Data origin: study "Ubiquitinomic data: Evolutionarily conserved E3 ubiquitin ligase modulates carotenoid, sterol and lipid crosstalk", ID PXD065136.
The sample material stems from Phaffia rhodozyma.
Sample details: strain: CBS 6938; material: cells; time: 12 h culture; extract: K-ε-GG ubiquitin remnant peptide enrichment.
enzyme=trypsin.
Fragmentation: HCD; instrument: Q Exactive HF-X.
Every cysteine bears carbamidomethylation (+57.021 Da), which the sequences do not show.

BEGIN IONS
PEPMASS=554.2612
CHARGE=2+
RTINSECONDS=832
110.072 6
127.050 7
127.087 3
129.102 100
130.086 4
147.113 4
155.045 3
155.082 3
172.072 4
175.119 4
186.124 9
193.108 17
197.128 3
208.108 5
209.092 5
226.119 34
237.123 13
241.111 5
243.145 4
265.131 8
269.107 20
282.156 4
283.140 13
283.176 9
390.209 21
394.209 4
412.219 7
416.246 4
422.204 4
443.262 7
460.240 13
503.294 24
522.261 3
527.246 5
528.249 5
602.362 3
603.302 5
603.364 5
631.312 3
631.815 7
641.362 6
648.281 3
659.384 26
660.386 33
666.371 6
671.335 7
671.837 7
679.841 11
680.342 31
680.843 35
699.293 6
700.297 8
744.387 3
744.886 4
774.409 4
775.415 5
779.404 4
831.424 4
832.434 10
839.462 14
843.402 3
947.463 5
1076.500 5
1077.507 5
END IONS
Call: TYM(ox)HVPTDK, 0.90
Modified residues: oxidation on M3
Calculated mass: 1106.5066 Da
Precursor mass error: +1.1 ppm
Matched intensity: 27%
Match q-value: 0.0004
Source protein: Pre-mRNA-processing factor 17 (A0A0F7SRN1)
Position in protein: 266-274
Organism: Phaffia rhodozyma
Marked peaks: 110.072 -> H immonium; 129.102 -> y1-H2O; 130.086 -> y1-NH3; 147.113 -> y1; 237.123 -> a2; 390.209 -> y7-CH4SO++; 422.204 -> y7++; 460.240 -> y4; 522.261 -> precursor-CH4SO++; 648.281 -> b5; 779.404 -> y7-CH4SO; 843.402 -> y7